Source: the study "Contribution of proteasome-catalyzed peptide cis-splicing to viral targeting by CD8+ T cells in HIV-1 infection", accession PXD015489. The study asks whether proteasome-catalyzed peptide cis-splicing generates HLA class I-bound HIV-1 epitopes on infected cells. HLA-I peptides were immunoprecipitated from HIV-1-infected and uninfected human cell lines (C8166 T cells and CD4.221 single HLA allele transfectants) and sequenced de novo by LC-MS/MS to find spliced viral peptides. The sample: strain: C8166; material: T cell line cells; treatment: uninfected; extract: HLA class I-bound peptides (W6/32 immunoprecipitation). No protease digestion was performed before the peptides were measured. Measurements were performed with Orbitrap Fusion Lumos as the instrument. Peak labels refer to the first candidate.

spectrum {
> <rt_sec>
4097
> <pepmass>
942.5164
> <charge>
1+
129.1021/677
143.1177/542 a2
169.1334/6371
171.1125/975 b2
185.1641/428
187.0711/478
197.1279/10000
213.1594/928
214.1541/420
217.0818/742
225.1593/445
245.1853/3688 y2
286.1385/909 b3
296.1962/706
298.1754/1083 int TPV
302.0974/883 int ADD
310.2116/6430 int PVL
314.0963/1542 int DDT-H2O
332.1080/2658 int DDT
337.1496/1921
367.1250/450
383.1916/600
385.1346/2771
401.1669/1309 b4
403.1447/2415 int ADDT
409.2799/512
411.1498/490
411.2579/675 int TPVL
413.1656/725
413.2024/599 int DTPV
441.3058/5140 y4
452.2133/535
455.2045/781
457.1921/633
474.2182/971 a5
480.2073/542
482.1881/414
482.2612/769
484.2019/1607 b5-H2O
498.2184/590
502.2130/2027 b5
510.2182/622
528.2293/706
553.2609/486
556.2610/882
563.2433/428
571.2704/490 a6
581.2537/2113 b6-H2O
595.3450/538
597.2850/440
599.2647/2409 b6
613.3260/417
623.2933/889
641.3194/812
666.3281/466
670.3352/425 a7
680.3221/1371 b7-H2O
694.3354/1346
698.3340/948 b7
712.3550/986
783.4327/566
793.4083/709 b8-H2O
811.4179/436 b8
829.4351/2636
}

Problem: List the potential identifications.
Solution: VADDTPVLL
Confidence: 99%
Competing matches: none

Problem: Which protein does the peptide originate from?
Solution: WD repeat and coiled-coil-containing protein (WDCP, Q9H6R7), residues 69 to 77.

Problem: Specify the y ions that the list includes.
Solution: y2 and y4.

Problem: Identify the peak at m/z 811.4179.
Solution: Ion: b8. m/z: 811.4179. Corresponds to the first 8 residues (VADDTPVL), charge 1+.

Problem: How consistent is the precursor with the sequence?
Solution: The calculated m/z equals 942.5142; accordingly, the error equals +2.3 ppm.